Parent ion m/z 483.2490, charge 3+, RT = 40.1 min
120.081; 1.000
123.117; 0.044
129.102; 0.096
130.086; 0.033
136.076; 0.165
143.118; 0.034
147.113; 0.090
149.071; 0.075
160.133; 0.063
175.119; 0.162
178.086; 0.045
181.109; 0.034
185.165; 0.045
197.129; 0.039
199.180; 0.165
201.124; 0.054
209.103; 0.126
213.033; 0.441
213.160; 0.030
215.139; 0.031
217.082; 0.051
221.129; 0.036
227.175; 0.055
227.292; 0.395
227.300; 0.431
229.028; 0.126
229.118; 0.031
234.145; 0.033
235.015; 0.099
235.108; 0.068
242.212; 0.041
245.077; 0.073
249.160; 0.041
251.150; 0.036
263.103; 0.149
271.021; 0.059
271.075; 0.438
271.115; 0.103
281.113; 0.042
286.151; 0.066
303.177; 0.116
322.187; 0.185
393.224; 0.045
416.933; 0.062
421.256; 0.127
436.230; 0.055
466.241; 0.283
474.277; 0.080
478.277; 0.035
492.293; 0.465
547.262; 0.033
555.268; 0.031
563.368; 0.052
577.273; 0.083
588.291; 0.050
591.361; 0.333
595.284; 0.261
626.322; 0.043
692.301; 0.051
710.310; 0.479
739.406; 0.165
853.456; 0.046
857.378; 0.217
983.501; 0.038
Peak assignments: y1+ = 175.119 | y2+ = 303.177 | y3+ = 466.241 | y4+ = 595.284 | y5+ = 710.310 | y6+ = 857.378 | b2+ = 209.103 | b3+ = 322.187 | b4+ = 421.256 | b5+ = 492.293 | b6+ = 591.361 | b8+ = 853.456 | y2-NH3+ = 286.151 | y4-H2O+ = 577.273 | y5-H2O+ = 692.301 | y9-NH3++ = 555.268 | b5-H2O+ = 474.277 | a2+ = 181.109 | a6+ = 563.368 | int LV-CO = 185.165 | int LV = 213.160 | int N(deam)E-CO = 217.082 | int FN(deam)-CO = 235.108 | int N(deam)E = 245.077 | int HL = 251.150 | int FN(deam) = 263.103 | F immonium = 120.081 | Y immonium = 136.076
Potential peptides: {"AHLVAVFN(deam)EYQR": "99%"}
Precursor error: -0.3 ppm
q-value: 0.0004
Protein match: Annexin A11 (ANXA11, P50995)
Protein's organism: Homo sapiens

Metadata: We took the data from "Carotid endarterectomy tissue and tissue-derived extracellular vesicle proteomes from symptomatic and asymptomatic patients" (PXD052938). The sample was taken from Homo sapiens. The proteins were cleaved with trypsin. The peptide ions were fragmented by HCD; the mass spectrometer was Orbitrap Exploris 480.